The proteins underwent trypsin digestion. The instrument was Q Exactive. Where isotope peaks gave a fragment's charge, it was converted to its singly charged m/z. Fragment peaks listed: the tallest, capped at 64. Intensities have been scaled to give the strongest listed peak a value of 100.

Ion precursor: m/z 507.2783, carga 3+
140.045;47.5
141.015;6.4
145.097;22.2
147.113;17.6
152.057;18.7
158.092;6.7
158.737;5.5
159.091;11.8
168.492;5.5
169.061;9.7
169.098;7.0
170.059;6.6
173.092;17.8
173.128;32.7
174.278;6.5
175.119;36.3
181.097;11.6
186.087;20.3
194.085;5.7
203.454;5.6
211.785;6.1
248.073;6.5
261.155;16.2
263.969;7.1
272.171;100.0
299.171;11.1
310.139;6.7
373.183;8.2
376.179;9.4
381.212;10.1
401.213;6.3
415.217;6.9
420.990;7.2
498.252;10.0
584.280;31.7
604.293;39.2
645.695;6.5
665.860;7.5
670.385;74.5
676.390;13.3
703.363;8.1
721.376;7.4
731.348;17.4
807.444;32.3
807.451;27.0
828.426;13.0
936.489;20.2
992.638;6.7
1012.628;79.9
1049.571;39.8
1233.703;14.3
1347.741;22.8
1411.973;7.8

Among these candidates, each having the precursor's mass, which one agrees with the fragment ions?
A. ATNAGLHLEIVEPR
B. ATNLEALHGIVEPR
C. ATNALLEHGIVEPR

Answer: C

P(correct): 99%
What each peak is:
  272.171 y2
  670.385 y6
  1049.571 y9
  175.119 y1
  807.444 y7
  1347.741 y12
  145.097 a2
  186.087 internal NA
  936.489 y8
  173.092 b2
  1233.703 y11
  299.171 internal NAL
  665.860 y12-NH3++
  158.092 y1-NH3
  401.213 y3